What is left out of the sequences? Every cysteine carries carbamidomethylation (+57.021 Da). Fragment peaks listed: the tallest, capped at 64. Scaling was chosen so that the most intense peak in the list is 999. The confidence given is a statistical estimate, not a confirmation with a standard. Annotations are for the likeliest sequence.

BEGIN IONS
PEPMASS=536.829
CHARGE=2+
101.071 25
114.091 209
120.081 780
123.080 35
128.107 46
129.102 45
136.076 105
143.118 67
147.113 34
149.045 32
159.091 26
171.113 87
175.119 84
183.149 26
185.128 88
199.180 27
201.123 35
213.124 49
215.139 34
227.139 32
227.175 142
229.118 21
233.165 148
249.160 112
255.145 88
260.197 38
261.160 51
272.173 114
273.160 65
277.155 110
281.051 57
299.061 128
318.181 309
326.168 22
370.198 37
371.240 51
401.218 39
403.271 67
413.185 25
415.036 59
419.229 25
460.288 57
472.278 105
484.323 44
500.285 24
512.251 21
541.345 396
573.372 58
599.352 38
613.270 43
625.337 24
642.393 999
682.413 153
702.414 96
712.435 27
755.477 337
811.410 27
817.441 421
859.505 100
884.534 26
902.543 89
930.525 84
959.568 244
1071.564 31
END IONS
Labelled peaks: 175.119 [y1] | 272.173 [y2] | 371.240 [y3] | 484.323 [y4] | 541.345 [y5] | 642.393 [y6] | 755.477 [y7] | 902.543 [y8] | 959.568 [y9] | 171.113 [b2] | 318.181 [b3] | 702.414 [b7] | 255.145 [y2-NH3] | 884.534 [y8-H2O] | 143.118 [a2] | 215.139 [internal IT] | 233.165 [internal FI-CO] | 261.160 [internal FI] | 419.229 [internal GFIT] | 120.081 [immonium F]
Call: LGFITGLVPR (0.99)
Modifications: none | Chemical formula: C51H85N13O12 | Monoisotopic mass: 1071.6441 Da | Intensity explained: 58% | Cleavages seen: 9 of 9 | Order not fixed by the main ion series: none

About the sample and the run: The specimen is from Nicotiana benthamiana. The sample: material: leaf nuclear fractions and isolated Cajal bodies; extract: fluorescence-activated sorted nuclei and particles, crosslink reversed; method: label-free, Orbitrap Exploris 480, top20 HCD; pooled peak list. Proteolysis: trypsin. Fragments with a clear isotope pattern were recalculated as singly charged ions.